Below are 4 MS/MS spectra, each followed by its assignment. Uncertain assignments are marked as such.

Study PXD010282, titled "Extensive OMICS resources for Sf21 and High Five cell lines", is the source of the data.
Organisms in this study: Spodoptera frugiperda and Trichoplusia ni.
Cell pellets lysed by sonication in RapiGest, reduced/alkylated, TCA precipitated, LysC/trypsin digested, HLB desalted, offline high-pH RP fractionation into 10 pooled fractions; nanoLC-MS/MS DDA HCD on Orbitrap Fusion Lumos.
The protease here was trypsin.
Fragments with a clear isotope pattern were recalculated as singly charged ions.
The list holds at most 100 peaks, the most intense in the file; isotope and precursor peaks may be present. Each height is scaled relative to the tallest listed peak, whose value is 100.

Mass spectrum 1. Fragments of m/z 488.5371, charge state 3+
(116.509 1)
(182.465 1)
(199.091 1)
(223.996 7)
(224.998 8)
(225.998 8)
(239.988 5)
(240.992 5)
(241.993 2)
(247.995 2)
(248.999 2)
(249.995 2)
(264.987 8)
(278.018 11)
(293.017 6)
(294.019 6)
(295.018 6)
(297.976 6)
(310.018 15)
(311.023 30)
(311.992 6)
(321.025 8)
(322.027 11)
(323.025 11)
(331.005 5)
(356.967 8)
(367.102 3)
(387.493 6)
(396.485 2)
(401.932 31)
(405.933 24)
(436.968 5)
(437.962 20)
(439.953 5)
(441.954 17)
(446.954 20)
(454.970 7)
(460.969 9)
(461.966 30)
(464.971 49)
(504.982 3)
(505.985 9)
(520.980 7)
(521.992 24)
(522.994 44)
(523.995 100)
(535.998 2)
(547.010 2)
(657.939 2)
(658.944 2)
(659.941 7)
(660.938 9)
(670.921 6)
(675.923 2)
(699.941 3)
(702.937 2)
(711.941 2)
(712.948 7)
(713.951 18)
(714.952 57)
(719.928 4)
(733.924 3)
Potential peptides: unidentified
Measured neutral mass: 1462.589 Da

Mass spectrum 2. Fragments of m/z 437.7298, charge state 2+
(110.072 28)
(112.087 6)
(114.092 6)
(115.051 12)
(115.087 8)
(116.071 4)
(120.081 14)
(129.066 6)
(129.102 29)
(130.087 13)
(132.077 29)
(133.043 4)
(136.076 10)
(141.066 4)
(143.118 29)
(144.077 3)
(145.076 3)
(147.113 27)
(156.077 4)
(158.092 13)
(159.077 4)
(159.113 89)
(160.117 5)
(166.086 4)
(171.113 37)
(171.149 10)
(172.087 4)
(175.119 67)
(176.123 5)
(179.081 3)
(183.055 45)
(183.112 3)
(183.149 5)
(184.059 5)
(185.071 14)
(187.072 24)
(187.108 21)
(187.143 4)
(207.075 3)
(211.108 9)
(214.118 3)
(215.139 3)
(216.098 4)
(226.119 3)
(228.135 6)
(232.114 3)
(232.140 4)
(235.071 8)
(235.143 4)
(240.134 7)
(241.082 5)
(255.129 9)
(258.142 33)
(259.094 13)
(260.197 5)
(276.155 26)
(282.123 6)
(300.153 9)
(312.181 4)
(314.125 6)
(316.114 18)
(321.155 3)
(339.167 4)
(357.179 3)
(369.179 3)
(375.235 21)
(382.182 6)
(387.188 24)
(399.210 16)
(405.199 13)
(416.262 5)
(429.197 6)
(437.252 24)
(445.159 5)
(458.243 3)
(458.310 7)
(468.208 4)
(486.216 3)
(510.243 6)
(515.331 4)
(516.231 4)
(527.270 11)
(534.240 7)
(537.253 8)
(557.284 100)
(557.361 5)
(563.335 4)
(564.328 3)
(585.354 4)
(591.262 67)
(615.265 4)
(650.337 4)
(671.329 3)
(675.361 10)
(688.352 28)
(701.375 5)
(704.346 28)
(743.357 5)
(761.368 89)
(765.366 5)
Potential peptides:
1. LGLGEEEK (99%)
Source protein: Origin recognition complex subunit 6 (LOC118277346, A0A9R0DG21) | Position in protein: 15-22 | Measured neutral mass: 873.445 Da
Peak identities:
147.113 y_1
276.155 y_2
405.199 y_3
534.240 y_4
591.262 y_5
704.346 y_6
761.368 y_7
171.113 b_2
129.102 y_1-18
130.087 y_1-17
258.142 y_2-18
387.188 y_3-18
516.231 y_4-18
743.357 y_7-18
143.118 a_2
228.135 int(GLG)
300.153 int(LGE)
316.114 int(GEE)
357.179 int(GLGE)
429.197 int(LGEE)
445.159 int(GEEE)

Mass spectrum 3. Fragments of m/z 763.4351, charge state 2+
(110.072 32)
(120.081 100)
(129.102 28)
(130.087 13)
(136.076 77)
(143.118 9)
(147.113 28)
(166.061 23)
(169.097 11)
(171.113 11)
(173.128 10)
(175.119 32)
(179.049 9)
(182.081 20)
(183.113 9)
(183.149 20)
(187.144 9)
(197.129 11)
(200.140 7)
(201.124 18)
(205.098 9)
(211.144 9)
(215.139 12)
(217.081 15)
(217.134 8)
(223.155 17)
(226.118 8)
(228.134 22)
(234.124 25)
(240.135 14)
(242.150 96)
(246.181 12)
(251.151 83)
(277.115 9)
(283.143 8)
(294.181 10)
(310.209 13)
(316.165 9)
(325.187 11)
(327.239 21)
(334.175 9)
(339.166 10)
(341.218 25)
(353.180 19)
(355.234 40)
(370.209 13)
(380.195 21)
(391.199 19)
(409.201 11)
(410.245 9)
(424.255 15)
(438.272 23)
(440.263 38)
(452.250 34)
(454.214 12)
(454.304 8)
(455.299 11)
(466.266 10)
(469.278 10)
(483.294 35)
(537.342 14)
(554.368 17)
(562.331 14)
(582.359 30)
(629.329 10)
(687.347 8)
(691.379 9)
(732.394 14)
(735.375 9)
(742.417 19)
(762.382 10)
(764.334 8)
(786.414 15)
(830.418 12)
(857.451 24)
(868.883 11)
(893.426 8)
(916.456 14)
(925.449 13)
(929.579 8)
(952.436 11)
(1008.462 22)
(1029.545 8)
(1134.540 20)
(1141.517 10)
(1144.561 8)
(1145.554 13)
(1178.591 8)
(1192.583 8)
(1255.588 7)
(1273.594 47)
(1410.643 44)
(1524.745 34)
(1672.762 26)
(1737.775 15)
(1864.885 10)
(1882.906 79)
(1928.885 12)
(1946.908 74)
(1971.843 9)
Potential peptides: no reliable match
Measured neutral mass: 1524.856 Da

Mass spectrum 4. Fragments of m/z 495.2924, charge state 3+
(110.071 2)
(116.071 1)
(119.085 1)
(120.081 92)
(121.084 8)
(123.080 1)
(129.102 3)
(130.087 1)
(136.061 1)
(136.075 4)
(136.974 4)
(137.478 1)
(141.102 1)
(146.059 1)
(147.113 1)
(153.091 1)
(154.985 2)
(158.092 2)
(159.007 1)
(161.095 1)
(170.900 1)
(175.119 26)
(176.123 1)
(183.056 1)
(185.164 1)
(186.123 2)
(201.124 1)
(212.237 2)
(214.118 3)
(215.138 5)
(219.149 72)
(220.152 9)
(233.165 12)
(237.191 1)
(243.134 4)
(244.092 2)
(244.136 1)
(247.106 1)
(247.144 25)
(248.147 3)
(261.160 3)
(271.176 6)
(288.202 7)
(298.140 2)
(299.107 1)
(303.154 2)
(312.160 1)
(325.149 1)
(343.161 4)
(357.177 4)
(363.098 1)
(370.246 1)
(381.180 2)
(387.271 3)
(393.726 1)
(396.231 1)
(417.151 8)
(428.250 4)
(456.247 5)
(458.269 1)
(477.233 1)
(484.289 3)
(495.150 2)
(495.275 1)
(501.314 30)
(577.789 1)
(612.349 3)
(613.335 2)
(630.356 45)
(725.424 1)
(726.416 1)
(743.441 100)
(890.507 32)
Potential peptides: unidentified
Measured neutral mass: 1482.855 Da